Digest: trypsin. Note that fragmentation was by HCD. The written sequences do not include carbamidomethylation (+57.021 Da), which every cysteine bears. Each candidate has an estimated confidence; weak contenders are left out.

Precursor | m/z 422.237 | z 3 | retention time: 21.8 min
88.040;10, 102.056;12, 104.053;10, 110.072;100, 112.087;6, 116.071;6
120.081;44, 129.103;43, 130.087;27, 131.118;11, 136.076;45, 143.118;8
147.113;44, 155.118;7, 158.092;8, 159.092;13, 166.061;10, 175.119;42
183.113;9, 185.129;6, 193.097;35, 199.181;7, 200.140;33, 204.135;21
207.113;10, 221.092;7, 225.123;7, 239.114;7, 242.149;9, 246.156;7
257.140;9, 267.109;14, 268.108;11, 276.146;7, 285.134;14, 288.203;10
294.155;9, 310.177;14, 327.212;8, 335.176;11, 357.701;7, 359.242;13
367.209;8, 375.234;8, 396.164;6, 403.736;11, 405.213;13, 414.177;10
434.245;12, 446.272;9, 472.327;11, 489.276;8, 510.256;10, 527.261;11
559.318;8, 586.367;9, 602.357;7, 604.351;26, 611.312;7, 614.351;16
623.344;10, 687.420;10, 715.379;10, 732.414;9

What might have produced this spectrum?
1. FHGVHTNILAR, probability 0.99

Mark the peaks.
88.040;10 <unassigned>, 102.056;12 <unassigned>, 104.053;10 <unassigned>, 110.072;100 <imm(H)>, 112.087;6 <imm(R-NH3)>, 116.071;6 <unassigned>
120.081;44 <imm(F)>, 129.103;43 <unassigned>, 130.087;27 <unassigned>, 131.118;11 <unassigned>, 136.076;45 <unassigned>, 143.118;8 <unassigned>
147.113;44 <unassigned>, 155.118;7 <unassigned>, 158.092;8 <y1-NH3>, 159.092;13 <unassigned>, 166.061;10 <unassigned>, 175.119;42 <y1>
183.113;9 <unassigned>, 185.129;6 <unassigned>, 193.097;35 <unassigned>, 199.181;7 <unassigned>, 200.140;33 <unassigned>, 204.135;21 <unassigned>
207.113;10 <unassigned>, 221.092;7 <unassigned>, 225.123;7 <unassigned>, 239.114;7 <unassigned>, 242.149;9 <unassigned>, 246.156;7 <y2>
257.140;9 <a2>, 267.109;14 <unassigned>, 268.108;11 <unassigned>, 276.146;7 <unassigned>, 285.134;14 <b2>, 288.203;10 <unassigned>
294.155;9 <HGV internal>, 310.177;14 <unassigned>, 327.212;8 <unassigned>, 335.176;11 <unassigned>, 357.701;7 <unassigned>, 359.242;13 <y3>
367.209;8 <unassigned>, 375.234;8 <unassigned>, 396.164;6 <unassigned>, 403.736;11 <y7-H2O^2>, 405.213;13 <unassigned>, 414.177;10 <unassigned>
434.245;12 <unassigned>, 446.272;9 <unassigned>, 472.327;11 <y4>, 489.276;8 <unassigned>, 510.256;10 <unassigned>, 527.261;11 <unassigned>
559.318;8 <y10^2>, 586.367;9 <y5>, 602.357;7 <unassigned>, 604.351;26 <unassigned>, 611.312;7 <unassigned>, 614.351;16 <unassigned>
623.344;10 <unassigned>, 687.420;10 <y6>, 715.379;10 <unassigned>, 732.414;9 <unassigned>

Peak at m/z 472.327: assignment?
At m/z 472.327 the ion is y4, which denotes the last 4 residues (ILAR), charge 1+.